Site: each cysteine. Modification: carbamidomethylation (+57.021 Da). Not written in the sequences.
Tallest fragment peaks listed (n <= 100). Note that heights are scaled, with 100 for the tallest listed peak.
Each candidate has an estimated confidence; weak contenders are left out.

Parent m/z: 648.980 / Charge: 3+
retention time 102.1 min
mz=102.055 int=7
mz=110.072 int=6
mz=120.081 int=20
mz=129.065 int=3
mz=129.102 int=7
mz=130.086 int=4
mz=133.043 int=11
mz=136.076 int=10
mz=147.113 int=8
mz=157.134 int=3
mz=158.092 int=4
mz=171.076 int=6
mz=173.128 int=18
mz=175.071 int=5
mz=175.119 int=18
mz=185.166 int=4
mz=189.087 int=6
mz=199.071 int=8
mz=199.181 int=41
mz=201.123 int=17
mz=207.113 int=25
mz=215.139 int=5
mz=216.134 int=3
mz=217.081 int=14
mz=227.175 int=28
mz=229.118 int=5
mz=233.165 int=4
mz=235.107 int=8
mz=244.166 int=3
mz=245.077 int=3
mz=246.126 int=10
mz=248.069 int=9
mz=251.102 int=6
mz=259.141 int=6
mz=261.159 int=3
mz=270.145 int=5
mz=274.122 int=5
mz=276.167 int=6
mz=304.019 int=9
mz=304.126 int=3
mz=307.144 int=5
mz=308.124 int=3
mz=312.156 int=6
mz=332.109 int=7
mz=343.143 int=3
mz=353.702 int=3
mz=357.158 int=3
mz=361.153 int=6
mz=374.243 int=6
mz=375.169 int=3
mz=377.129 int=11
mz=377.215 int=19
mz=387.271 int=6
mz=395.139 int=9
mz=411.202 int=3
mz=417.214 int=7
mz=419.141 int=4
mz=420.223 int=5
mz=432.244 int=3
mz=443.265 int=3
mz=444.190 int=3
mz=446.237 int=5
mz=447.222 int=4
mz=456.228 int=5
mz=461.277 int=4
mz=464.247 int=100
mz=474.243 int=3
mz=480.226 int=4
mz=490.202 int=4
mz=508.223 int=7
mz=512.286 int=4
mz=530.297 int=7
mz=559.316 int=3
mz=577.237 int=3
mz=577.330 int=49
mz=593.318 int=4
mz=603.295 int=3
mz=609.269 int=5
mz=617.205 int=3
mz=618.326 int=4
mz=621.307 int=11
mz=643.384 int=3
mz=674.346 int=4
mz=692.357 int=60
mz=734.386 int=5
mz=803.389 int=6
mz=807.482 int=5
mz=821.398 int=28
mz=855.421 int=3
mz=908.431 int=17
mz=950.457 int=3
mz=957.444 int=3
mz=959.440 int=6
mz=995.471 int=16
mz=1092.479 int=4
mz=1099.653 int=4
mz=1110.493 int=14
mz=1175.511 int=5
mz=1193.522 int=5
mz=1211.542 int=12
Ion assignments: y1 +R = 175.119, y2 +T = 276.167, y3 +T = 377.215, y4 +S = 464.247, y5 +I = 577.330, y6 +D = 692.357, y7 +E = 821.398, y7(2+) = 411.202, y8 +S = 908.431, y9 +S = 995.471, y10 +D = 1110.493, y11 +T = 1211.542, b2 +IL = 227.175, b3 +F = 374.243, b4 +S = 461.277, b5 +C = 621.307, b6 +I = 734.386, b8 +TD = 950.457, y1-17 = 158.092, y2-17 = 259.141, y4-18 = 446.237, y4-17 = 447.222, y5-18 = 559.316, y6-18 = 674.346, y7-18 = 803.389, y10-18 = 1092.479, y11-18 = 1193.522, b4-18 = 443.265, b5-18 = 603.295, a2 = 199.181, ST-18 internal = 171.076, IS-28 internal = 173.128, SS internal = 175.071, ST internal = 189.087, TD-18 internal = 199.071, IS internal = 201.123, FS-28 internal = 207.113, IT internal = 215.139, TD internal = 217.081, DI internal = 229.118, LF-28 internal = 233.165, FS internal = 235.107, ED internal = 245.077, CI-28 internal = 246.126, SC internal = 248.069, LF internal = 261.159, CI internal = 274.122, SED internal = 332.109, SCI-18 internal = 343.143, CIT-18 internal = 357.158, SCI internal = 361.153, CIT internal = 375.169, FSC-18 internal = 377.129, FSC internal = 395.139, DSSE internal = 419.141, LFSC internal = 508.223, imm(E) = 102.055, imm(F) = 120.081, imm(C(cam)) = 133.043
Putative peptide: ILFSCITDSSEDISTTR, near certain, 99%
Chemical formula: C81H133N21O32S; Intensity explained: 79%; Backbone bonds with an ion: 15 of 16; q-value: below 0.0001; Species: Helicobacter cinaedi; Neutral mass: 1943.918 Da; Order not shown by the fragments: none

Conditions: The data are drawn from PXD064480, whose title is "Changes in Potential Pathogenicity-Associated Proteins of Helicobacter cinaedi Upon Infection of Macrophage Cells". organism=Helicobacter cinaedi CCUG 18818 = ATCC BAA-847. Recorded for this sample: strain: ATCC BAA-847. Digest: trypsin. The instrument was Q Exactive HF.